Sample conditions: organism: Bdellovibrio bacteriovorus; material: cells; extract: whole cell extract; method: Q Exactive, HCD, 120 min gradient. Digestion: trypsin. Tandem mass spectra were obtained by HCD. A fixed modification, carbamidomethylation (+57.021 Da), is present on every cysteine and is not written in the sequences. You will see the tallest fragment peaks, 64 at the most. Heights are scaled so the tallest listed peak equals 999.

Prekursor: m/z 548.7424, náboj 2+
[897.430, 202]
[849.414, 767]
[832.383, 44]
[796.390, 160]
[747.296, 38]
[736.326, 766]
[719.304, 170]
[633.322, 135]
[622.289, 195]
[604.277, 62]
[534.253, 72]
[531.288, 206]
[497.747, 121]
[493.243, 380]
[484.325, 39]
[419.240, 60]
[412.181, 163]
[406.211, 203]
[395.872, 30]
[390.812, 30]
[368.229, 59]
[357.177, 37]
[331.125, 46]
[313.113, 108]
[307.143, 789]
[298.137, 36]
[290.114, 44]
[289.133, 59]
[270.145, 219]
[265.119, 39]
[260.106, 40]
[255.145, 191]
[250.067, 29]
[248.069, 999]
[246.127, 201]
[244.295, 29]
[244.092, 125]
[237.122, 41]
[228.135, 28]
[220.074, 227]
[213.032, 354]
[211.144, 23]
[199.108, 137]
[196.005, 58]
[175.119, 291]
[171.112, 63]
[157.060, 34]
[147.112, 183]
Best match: SCINESVCK (prob. 99%)
Mods: only the fixed ones; Molecular formula: C42H73N13O17S2; Error: +1.2 ppm; Intensity explained: 63%; Backbone bonds with an ion: 7 of 8; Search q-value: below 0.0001; From protein: Small ribosomal subunit protein uS4A (rpsD1, Q6MJ35); Location: 2-10; Organism: Bdellovibrio bacteriovorus
Peak labels: 147.112 [y1] | 220.074 [a2] | 228.135 [internal-IN] | 244.092 [internal-NE] | 248.069 [b2] | 260.106 [internal-VC] | 289.133 [y2-H2O] | 290.114 [y2-NH3] | 307.143 [y2] | 313.113 [internal-NES-H2O] | 331.125 [internal-NES] | 357.177 [internal-INE] | 406.211 [y3] | 493.243 [y4] | 604.277 [y5-H2O] | 622.289 [y5] | 719.304 [y6-NH3] | 736.326 [y6] | 832.383 [y7-NH3] | 849.414 [y7]